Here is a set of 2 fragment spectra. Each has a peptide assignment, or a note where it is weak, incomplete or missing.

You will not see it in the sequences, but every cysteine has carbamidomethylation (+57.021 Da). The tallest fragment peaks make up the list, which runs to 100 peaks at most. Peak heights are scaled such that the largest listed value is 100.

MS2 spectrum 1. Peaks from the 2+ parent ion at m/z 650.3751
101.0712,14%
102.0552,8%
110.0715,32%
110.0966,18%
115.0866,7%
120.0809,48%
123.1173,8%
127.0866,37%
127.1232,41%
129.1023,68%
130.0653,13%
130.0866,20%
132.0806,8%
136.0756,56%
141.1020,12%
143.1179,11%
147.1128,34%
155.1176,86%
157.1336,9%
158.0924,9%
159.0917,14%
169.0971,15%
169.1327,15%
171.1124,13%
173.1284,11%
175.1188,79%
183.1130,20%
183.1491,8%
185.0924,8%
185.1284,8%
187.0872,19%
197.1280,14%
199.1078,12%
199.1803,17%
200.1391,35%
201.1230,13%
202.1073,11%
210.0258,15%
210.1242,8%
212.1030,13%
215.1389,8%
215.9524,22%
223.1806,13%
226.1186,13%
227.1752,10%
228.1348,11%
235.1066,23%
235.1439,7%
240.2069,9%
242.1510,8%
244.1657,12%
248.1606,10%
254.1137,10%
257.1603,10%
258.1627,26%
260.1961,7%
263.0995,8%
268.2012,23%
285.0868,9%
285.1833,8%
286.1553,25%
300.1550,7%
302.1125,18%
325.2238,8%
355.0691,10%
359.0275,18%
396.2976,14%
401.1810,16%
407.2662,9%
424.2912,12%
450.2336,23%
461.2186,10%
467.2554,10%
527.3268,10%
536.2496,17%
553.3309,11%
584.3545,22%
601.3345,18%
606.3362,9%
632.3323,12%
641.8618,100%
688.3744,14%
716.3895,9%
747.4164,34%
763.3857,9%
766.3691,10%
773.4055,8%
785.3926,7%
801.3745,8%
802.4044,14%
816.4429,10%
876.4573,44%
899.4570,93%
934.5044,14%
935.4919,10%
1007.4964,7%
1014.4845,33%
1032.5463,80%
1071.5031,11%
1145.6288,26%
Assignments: parent-NH3²⁺ 641.8618, b1 155.1176, y10 1032.5463, y1 175.1188, immonium Y 136.0756, y8 876.4573, a1 127.1232, y7 747.4164, y11 1145.6288, b2 268.2012, y6 584.3545, a4 396.2976, int(GPA) 226.1186, b4 424.2912, b5 553.3309, y5 527.3268, b6 716.3895, a2 240.2069, b4-NH3 407.2662, y1-NH3 158.0924, immonium E 102.0552, b3 325.2238
Top hit: (+26)-KLGVEYGPAAIR (prob. 0.75)

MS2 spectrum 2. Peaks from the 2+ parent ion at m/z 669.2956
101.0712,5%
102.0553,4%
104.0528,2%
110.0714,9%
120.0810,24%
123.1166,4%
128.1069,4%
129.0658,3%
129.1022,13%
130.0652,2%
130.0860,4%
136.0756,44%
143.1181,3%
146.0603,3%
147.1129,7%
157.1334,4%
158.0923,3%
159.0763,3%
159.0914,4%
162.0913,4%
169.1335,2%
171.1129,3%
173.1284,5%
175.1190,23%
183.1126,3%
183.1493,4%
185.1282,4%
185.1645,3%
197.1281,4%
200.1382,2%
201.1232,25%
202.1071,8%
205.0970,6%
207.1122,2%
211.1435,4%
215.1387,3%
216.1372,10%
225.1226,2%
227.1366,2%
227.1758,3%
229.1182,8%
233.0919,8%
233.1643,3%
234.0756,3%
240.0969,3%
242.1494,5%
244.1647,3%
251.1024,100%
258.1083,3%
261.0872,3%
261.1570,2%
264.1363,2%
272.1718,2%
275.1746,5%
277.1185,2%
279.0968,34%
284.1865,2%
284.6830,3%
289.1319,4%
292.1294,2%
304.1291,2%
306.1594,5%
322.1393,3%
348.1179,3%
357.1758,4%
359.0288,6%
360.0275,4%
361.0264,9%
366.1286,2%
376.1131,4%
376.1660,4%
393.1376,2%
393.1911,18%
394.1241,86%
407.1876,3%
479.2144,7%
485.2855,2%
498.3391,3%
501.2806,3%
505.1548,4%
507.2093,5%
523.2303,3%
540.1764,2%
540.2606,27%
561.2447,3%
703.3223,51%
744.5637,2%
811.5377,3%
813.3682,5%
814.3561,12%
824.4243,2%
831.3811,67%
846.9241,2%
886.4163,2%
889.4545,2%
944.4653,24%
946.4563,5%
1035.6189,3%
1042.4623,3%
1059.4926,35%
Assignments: a2 251.1024, b3 394.1241, y6 831.3811, y5 703.3223, immonium Y 136.0756, y8 1059.4926, b2 279.0968, y4 540.2606, int(DI-CO) 201.1232, immonium F 120.0810, y7 944.4653, y1 175.1190, y3 393.1911, y6-NH3 814.3561, int(DI) 229.1182, a4 479.2144, immonium Q 101.0712, b4 507.2093, y6-H2O 813.3682, y2 306.1594, int(IQ) 242.1494, b3-H2O 376.1131, int(DIQ) 357.1758, y3-NH3 376.1660, y2-NH3 289.1319, y6-H2O²⁺ 407.1876, y4-NH3 523.2303, y1-NH3 158.0923, b2-H2O 261.0872, y8-NH3 1042.4623, a3 366.1286, int(QY) 292.1294, immonium M 104.0528, int(QY-CO) 264.1363
Top hit: N(deam)YDIQYFSMR (prob. 0.99)

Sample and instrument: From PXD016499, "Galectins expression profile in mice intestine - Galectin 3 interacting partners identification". The analysed material came from Mus musculus. Sample conditions: strain: C57BL/6; material: jejunum enterocytes. Enzymatic digestion was performed using trypsin. How were the ions fragmented? By HCD.